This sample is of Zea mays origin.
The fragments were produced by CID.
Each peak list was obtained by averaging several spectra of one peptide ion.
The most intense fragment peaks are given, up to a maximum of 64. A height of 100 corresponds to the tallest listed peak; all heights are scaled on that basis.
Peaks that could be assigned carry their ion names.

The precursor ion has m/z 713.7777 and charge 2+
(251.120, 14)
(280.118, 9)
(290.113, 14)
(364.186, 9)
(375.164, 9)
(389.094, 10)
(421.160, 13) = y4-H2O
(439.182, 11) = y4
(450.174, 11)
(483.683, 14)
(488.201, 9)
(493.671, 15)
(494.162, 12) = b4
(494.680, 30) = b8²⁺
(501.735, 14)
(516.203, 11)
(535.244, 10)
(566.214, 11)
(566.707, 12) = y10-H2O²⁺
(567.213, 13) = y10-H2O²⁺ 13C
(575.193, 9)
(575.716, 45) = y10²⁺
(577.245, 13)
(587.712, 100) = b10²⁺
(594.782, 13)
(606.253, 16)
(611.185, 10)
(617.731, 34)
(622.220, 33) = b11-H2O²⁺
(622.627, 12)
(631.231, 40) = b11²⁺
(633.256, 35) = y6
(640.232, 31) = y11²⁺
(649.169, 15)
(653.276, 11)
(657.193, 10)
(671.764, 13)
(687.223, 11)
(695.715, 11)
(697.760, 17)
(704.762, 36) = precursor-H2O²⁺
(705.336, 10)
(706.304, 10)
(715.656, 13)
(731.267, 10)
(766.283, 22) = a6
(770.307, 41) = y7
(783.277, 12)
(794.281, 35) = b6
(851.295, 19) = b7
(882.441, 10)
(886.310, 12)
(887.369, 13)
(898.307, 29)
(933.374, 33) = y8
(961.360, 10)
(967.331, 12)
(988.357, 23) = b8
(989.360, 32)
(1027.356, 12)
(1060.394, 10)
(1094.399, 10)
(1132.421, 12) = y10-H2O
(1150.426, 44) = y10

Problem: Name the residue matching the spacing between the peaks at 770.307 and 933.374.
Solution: The observed gap, 163.067, agrees with the residue mass of tyrosine (Y), 163.063.

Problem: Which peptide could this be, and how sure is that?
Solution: FEGC(+57.02)YHGHADSF
Estimated confidence: very strong
Also possible: none in contention

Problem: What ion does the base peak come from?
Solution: At m/z 587.712 the ion is b10²⁺, which denotes the first 10 residues (FEGCYHGHAD), charge 2+.

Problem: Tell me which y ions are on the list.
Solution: y4, y6, y7, y8, y10 and y11.

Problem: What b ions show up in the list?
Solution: b4, b6, b7, b8, b10 and b11.